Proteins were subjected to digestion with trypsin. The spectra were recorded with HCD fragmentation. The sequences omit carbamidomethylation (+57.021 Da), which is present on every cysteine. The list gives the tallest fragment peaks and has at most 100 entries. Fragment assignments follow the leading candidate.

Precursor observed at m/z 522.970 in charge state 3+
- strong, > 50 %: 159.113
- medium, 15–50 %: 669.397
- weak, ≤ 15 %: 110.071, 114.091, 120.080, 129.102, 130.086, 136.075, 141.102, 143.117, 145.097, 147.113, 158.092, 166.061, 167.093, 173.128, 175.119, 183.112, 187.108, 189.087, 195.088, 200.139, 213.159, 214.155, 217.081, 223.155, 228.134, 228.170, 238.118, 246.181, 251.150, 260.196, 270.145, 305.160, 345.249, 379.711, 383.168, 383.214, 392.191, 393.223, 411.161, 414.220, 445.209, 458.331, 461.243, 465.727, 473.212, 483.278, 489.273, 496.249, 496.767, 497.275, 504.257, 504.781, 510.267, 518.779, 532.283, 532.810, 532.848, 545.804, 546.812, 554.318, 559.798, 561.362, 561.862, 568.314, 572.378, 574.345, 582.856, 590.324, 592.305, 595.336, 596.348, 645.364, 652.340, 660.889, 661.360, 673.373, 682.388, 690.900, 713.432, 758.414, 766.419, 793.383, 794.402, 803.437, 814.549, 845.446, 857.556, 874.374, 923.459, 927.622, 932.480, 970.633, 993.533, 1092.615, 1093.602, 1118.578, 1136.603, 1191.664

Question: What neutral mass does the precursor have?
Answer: 1565.888 Da, from (m/z − 1.00728) × 3.

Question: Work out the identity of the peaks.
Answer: {"147.113": "y1", "246.181": "y2", "345.249": "y3", "173.128": "y3(2+)", "458.331": "y4", "857.556": "y7", "970.633": "y8", "690.900": "y12(2+)", "187.108": "b2", "661.360": "b12(2+)", "129.102": "y1-H2O", "130.086": "y1-NH3", "228.170": "y2-H2O", "574.345": "y10-NH3(2+)", "682.388": "y12-NH3(2+)", "159.113": "a2", "167.093": "GH-CO internal", "189.087": "SE-CO internal", "195.088": "GH internal", "213.159": "IV internal", "217.081": "SE internal", "223.155": "HL-CO internal", "251.150": "HL internal", "411.161": "SEGH internal", "110.071": "imm. H"}

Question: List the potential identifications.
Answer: SVSEGHLKRN[Deamidated]IVVK
Chance of being right: 0.99

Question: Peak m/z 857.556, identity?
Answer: Identity of m/z 857.556: y7 - the last 7 residues (KRNIVVK), charge 1+.